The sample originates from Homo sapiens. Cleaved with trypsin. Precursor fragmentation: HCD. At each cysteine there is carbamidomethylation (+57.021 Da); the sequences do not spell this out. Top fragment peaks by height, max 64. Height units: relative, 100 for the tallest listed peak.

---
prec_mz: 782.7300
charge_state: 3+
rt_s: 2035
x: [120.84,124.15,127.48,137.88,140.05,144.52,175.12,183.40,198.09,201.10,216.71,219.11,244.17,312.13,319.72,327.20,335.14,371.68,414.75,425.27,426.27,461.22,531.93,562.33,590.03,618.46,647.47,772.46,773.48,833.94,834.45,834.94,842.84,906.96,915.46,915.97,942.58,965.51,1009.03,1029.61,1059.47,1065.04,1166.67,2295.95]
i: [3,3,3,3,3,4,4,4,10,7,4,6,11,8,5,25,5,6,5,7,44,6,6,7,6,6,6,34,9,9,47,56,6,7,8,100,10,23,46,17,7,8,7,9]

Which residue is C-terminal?
Arginine (R)

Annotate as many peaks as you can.
ion	m/z
y1 +R	175.12
y3 +HI	425.27
y4 +H	562.33
y6 +PL	772.46
y8 +GL	942.58
y9 +S	1029.61
y10 +H	1166.67
y15(2+)	834.45
y16(2+) +Y	915.97
y17(2+) +V	965.51
y18(2+) +S	1009.03
y16-H2O(2+)	906.96
b4-H2O	312.13
y15(2+) isotope	834.94

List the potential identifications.
GGSQSVYGVDQ[+0.9840]THSGLPLHHIR (high, 99%)

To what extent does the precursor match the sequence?
The calculated m/z equals 782.7244; accordingly, the error equals +7.2 ppm.

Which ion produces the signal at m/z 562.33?
You are looking at y4 at m/z 562.33, which corresponds to the last 4 residues (HHIR), charge 1+.